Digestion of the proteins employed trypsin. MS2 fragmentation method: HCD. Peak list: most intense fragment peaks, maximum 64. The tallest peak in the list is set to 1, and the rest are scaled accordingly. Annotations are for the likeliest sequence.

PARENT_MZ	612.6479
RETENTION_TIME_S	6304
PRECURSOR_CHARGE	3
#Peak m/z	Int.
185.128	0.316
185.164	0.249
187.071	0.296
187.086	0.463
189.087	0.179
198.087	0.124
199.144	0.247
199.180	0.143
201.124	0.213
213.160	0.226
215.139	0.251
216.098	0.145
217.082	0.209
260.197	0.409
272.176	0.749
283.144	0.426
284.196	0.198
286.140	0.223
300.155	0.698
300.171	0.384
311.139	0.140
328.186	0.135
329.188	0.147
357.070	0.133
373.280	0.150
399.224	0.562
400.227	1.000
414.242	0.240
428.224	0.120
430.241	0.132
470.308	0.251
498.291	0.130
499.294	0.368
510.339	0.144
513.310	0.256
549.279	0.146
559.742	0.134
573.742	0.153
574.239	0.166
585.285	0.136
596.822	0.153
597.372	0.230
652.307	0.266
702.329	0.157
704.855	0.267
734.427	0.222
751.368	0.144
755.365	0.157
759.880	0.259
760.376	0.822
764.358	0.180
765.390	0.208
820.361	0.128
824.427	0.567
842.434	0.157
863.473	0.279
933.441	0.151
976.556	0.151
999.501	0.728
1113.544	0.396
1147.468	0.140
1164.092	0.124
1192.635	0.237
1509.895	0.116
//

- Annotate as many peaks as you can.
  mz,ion
260.20,y2+
373.28,y3+
510.34,y4+
597.37,y5+
734.43,y6+
863.47,y7+
976.56,y8+
1192.64,y10+
596.82,y10++
704.86,y12++
300.17,b2+
428.22,b3+
759.88,y13-H2O++
760.38,y13-NH3++
272.18,a2+

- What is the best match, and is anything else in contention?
  LWQSETDIEHSHILK
Reliability: 99%
Close rivals: n/a

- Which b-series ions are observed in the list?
  b2 and b3.

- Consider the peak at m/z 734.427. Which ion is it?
  For m/z 734.427, the assignment is y6+: the last 6 residues (HSHILK), charge 1+.